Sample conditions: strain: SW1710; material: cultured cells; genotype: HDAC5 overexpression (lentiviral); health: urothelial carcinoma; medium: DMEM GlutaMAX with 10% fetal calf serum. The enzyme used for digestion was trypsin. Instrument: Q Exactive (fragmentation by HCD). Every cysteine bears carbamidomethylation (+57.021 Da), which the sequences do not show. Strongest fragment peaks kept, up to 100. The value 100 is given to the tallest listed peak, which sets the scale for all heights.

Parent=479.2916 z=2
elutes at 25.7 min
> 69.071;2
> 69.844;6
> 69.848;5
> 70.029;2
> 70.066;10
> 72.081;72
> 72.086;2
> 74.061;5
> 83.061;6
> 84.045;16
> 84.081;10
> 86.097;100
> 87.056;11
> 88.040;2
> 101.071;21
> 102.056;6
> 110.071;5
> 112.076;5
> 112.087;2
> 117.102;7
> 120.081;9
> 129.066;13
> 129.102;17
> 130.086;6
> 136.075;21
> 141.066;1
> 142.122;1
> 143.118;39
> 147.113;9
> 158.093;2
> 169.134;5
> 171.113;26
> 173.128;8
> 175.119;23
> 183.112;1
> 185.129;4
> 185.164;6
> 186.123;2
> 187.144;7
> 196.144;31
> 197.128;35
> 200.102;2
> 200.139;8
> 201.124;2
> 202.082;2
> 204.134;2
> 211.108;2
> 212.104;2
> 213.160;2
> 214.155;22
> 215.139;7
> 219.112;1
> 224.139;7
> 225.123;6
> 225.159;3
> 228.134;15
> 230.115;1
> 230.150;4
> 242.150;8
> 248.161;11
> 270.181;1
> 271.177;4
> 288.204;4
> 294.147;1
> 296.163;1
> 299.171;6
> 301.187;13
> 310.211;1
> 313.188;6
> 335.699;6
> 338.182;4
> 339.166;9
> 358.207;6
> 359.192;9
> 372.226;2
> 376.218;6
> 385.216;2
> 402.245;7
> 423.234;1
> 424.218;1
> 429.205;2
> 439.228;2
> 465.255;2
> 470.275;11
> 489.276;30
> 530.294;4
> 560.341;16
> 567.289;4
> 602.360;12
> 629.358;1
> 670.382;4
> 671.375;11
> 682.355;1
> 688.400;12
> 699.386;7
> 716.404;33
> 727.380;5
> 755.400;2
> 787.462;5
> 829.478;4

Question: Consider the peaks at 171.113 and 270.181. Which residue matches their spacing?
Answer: The residue mass of valine (V) is 99.068, which matches the gap of 99.068.

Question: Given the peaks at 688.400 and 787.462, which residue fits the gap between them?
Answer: The spacing comes out at 99.062. That corresponds to valine (V), residue mass 99.068.

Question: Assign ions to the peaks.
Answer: {"147.113": "y1", "248.161": "y2", "376.218": "y3", "560.341": "y5", "688.400": "y6", "787.462": "y7", "171.113": "b2", "270.181": "b3", "129.102": "y1-H2O", "130.086": "y1-NH3", "230.150": "y2-H2O", "358.207": "y3-H2O", "359.192": "y3-NH3", "670.382": "y6-H2O", "671.375": "y6-NH3", "335.699": "y6-H2O²⁺", "143.118": "a2", "299.171": "int VQA", "313.188": "int QAL", "72.081": "Imm-V", "74.061": "Imm-T", "84.045": "Imm-Q-NH3", "84.081": "Imm-K-NH3", "86.097": "Imm-L/I", "101.071": "Imm-Q"}

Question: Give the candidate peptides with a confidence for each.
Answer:
- GLVQALQTK (0.99)

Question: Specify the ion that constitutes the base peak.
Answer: The identity of the m/z 86.097 peak is Imm-L/I: the immonium ion of leucine or isoleucine.

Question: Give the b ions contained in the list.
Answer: b2 and b3.

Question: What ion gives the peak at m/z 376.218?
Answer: m/z 376.218 is identified as y3, representing the last 3 residues (QTK), charge 1+.